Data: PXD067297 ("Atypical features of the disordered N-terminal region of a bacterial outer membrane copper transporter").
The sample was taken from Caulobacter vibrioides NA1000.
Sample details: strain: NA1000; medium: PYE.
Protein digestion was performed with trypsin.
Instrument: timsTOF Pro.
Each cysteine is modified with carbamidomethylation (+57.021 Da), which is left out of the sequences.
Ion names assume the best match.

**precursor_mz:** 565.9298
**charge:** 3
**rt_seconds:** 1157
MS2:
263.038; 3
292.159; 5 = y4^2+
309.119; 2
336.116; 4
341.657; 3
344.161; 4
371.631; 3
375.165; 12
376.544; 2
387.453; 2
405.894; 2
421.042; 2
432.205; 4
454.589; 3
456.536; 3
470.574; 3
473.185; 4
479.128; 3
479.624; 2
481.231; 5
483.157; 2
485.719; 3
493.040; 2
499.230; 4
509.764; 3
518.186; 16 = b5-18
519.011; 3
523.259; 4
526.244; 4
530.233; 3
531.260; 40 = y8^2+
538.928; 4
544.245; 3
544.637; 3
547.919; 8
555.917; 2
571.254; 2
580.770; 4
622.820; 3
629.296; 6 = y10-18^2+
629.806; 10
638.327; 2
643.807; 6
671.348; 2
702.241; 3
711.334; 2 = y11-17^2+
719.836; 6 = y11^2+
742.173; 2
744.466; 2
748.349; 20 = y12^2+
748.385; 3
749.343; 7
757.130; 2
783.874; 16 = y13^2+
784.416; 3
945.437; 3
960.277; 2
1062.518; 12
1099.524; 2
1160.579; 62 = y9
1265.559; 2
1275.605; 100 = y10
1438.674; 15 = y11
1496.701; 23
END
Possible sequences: {"EAGYDVTVYDRHDR": 0.99}
Modified residues: none; Molecular formula: C72H106N22O26; Explained intensity: 58%; Cleavages seen: 7 of 13; Source protein: Glutamate synthase (NADPH) small chain GltD (gltD, A0A0H3CCY2); Location: 168-181; Organism: Caulobacter vibrioides